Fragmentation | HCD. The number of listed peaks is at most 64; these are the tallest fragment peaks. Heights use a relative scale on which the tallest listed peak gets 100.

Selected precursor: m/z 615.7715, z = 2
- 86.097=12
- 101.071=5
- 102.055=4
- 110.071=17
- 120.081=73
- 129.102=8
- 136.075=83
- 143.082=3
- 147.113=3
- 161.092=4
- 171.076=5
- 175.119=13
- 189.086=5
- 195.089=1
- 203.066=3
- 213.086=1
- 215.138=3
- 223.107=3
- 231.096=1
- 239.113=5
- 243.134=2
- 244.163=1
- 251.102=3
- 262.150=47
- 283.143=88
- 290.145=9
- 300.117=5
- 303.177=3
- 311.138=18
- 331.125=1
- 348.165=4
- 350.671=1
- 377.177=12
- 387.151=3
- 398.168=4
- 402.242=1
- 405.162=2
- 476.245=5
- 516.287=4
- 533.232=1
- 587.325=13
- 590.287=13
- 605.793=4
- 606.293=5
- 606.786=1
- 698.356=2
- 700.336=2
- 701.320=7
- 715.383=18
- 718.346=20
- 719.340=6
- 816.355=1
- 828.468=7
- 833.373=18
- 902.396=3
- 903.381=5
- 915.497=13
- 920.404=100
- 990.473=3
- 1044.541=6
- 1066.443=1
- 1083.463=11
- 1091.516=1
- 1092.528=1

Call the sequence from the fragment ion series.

Charge 2+ and m/z 615.7715 put the neutral mass of the precursor at 1229.528 Da.

The y-ion series, read from the C-terminus, with a start of 19.018 (water plus a proton):
y1 175.119: +156.101 = R
y2 262.150: +87.031 = S
y3 377.177: +115.027 = D
y4 476.245: +99.068 = V
y5 590.287: +114.042 = N
y6 718.346: +128.059 = Q
y7 833.373: +115.027 = D
y8 920.404: +87.031 = S
y9 1083.463: +163.059 = Y
Mass difference, last y ion to MH+: 147.07 = F

Reading the b ions from the N-terminus, with a proton (1.007) as the start:
b2 311.138: +310.131 = a mass that would fit F + Y
b3 398.168: +87.030 = S

The peptide in the match is FYSDQNVDSR, at 1229.531 Da by calculation.

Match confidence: high
Matched peaks:
immonium Q	101.071
immonium F	120.081
immonium Y	136.075
y1	175.119
SD internal	203.066
YS-CO internal	223.107
YS internal	251.102
y2	262.150
a2	283.143
b2	311.138
SDQ internal	331.125
y6-H2O^2	350.671
y3	377.177
b3	398.168
y4	476.245
y9-H2O^2	533.232
y5	590.287
y6-H2O	700.336
y6-NH3	701.320
y6	718.346
y7	833.373
y8-H2O	902.396
y8-NH3	903.381
y8	920.404
y9-NH3	1066.443
y9	1083.463